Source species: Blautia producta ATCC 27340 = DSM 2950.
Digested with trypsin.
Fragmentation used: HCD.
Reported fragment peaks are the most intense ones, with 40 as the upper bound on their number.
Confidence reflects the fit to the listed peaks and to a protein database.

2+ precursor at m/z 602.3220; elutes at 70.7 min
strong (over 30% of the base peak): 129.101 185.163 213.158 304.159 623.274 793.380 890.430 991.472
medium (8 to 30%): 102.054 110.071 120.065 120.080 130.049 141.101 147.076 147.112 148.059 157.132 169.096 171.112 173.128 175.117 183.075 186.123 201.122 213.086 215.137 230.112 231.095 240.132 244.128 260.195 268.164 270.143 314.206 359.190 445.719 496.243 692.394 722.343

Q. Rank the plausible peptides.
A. {"VITPAVFGDER": "confident"}

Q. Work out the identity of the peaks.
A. y8 890.43, a2 185.16, b2 213.16, y2 304.16, y9 991.47, y5 623.27, y7 793.38, y6 722.34, y8(2+) 445.72, E immonium 102.05, internal-PA 169.10, internal-PAV 268.16, internal-TPA 270.14, b3 314.21, internal-AV 171.11, internal-IT 215.14, F immonium 120.08, internal-PA-CO 141.10, y1 175.12, y9(2+) 496.24